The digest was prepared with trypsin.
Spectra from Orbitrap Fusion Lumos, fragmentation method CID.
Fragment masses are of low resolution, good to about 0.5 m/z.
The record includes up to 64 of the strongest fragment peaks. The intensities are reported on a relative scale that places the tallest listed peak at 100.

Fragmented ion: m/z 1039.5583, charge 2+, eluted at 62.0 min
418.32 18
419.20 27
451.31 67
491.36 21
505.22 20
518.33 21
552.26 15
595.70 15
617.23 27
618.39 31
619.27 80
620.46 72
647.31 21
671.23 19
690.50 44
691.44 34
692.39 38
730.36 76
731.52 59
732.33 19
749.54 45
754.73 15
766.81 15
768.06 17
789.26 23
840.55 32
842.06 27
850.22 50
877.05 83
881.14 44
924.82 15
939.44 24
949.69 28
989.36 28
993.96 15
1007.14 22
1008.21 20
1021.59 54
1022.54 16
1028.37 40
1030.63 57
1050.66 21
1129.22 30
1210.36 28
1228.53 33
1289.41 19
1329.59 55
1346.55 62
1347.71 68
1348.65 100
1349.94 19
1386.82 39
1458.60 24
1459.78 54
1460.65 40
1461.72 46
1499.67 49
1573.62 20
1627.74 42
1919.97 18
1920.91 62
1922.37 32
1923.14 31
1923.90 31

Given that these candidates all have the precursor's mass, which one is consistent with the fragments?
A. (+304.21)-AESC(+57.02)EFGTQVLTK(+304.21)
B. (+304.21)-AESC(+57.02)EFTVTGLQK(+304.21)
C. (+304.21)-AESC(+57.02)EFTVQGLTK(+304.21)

Answer: B

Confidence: 0.99
Fragment ions: y1 at 451.31 | y3 at 692.39 | y4 at 749.54 | y6 at 949.69 | y7 at 1050.66 | y11 at 1573.62 | b2 at 505.22 | b6 at 1028.37 | b8 at 1228.53 | b9 at 1329.59 | b11 at 1499.67 | b12 at 1627.74 | precursor-H2O++ at 1030.63